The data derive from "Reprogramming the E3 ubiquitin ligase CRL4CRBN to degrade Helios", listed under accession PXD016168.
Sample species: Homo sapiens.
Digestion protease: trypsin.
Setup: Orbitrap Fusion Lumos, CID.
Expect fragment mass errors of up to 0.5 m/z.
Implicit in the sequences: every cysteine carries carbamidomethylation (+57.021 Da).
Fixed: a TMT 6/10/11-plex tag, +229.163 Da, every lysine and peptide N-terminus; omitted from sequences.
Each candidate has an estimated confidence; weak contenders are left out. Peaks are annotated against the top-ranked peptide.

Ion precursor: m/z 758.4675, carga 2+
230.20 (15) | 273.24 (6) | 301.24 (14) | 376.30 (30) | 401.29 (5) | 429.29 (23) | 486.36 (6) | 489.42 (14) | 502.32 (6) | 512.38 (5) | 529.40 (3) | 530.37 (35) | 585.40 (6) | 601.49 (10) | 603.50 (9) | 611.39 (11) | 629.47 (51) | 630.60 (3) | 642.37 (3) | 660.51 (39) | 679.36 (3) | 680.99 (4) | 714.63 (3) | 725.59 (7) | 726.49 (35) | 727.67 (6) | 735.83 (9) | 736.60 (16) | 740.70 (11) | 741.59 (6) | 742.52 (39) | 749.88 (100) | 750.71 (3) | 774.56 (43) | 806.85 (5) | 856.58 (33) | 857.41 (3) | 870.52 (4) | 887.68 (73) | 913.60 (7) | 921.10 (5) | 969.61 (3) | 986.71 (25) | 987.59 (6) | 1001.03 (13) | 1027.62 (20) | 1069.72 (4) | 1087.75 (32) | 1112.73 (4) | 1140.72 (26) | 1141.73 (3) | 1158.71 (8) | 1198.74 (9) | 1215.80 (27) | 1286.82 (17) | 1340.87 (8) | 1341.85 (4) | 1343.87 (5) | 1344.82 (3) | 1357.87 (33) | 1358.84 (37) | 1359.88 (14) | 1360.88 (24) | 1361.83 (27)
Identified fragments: a1 (273.24) | b1 (301.24) | y1 (376.30) | a2 (401.29) | b2 (429.29) | y2 (489.42) | a3 (502.32) | b3-H2O (512.38) | b3 (530.37) | y3-H2O (585.40) | a4 (601.49) | y3 (603.50) | b4-H2O (611.39) | b4 (629.47) | b4 iso1 (630.60) | y4 (660.51) | a5 (714.63) | b5-NH3 (725.59) | b5 (742.52) | precursor-H2O²⁺ (749.88) | y5 (774.56) | b6 (856.58) | b6 iso1 (857.41) | y6-NH3 (870.52) | y6 (887.68) | b7 (913.60) | y7-NH3 (969.61) | y7 (986.71) | y7 iso1 (987.59) | b8 (1027.62) | y8-H2O (1069.72) | y8 (1087.75) | a9 (1112.73) | b9 (1140.72) | b9 iso1 (1141.73) | y9-NH3 (1198.74) | y9 (1215.80)
Best match: AQTVLNGNLK - 99%
Modified residues: only the fixed ones | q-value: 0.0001 | Protein's organism: Homo sapiens | Observed mass: 1514.920 Da | Order not shown by the fragments: none